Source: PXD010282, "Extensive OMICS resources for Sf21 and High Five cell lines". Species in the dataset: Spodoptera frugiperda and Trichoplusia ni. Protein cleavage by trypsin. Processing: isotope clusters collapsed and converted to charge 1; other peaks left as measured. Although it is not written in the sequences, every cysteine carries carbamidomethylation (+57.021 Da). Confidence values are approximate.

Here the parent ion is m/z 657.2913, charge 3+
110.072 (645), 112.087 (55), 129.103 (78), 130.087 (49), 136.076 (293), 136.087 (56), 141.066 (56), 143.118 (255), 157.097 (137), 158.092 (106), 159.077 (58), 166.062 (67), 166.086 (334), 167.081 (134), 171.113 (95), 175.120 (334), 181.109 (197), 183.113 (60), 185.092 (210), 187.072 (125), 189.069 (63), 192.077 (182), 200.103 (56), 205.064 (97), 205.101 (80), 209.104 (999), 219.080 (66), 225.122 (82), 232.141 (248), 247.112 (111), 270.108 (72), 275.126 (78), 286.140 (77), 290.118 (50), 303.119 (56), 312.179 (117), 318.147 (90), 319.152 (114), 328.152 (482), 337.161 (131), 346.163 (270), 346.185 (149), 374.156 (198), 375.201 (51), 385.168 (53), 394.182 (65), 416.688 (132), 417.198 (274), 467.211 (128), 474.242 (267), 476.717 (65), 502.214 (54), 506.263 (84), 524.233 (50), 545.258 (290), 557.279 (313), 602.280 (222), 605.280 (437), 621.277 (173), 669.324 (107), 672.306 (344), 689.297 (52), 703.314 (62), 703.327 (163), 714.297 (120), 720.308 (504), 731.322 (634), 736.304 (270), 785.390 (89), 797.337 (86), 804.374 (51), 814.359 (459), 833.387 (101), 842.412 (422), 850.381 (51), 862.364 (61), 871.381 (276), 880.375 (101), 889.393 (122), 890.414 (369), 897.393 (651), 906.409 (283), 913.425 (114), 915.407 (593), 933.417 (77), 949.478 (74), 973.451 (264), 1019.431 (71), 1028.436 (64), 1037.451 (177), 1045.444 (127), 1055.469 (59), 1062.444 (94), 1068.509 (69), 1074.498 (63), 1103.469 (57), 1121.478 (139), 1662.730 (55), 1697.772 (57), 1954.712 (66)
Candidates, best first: {"AHHAQGETTM(ox)GLDMQNGR": 0.50, "AHHAQGETTMGLDM(ox)QNGR": 0.45}
These differ only in where the modification sits.
Neutral mass: 1968.852 Da
Annotated peaks under the best match: Imm-H 110.072 | Imm-R-NH3 112.087 | int. GL-CO 143.118 | y1-NH3 158.092 | int. GE-CO 159.077 | int. GL 171.113 | y1 175.120 | a2 181.109 | int. GE 187.072 | int. AQ 200.103 | int. M(ox)G 205.064 | b2 209.104 | y2 232.141 | int. HH 275.126 | int. GLD 286.140 | int. M(ox)GL 318.147 | b3-H2O 328.152 | int. HAQ 337.161 | b3 346.163 | y3 346.185 | int. HAQG 394.182 | b8²⁺ 416.688 | b4 417.198 | b9²⁺ 467.211 | y4 474.242 | b5 545.258 | b6 602.280 | y5 605.280 | a7 703.327 | b7-NH3 714.297 | y6 720.308 | b7 731.322 | b8-H2O 814.359 | y7 833.387 | y8 890.414 | b9-H2O 915.407 | b9 933.417 | y9-CH4SO 973.451 | y9-H2O 1019.431 | y9 1037.451 | b10-H2O 1062.444 | y10-CH4SO 1074.498 | y10-NH3 1121.478 | y16-CH4SO 1697.772